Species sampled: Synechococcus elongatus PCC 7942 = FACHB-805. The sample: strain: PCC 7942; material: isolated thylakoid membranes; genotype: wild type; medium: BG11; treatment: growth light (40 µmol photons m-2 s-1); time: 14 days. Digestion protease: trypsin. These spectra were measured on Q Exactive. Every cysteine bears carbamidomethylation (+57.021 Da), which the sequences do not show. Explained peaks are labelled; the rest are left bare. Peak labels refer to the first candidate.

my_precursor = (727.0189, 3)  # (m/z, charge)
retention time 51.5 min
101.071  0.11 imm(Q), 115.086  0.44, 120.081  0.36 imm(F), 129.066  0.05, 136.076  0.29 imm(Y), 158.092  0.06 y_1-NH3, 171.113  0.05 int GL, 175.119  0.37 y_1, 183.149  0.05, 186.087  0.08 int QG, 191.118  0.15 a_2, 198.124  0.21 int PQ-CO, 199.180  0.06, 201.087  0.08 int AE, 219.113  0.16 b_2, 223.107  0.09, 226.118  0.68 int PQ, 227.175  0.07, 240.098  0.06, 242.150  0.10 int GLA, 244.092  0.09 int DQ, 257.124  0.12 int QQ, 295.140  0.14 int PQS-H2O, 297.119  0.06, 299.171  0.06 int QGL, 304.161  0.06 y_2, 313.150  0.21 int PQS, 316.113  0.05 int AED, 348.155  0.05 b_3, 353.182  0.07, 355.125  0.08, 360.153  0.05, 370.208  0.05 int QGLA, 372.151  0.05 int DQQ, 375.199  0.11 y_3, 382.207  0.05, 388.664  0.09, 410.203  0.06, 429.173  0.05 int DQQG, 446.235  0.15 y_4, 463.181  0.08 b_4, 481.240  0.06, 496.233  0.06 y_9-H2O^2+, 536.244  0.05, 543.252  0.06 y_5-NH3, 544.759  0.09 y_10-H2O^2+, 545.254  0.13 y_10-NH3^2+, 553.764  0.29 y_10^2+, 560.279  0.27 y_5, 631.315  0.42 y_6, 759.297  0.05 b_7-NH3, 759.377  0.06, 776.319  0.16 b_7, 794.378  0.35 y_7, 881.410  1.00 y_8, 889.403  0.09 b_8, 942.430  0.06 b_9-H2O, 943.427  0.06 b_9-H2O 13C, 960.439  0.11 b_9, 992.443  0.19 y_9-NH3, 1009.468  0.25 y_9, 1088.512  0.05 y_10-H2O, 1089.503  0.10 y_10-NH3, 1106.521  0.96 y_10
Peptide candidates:
* FAEDQQGLALPQSYANAAER, 0.99
Chemical formula: C94H143N27O33
Monoisotopic mass: 2178.0342 Da
Mass error: +0.3 ppm
Bonds covered: 16 of 19
Source protein: Phycobiliprotein ApcE (apcE, P28035)
Location: 250-269
Protein's organism: Synechococcus sp.
Measured neutral mass: 2178.035 Da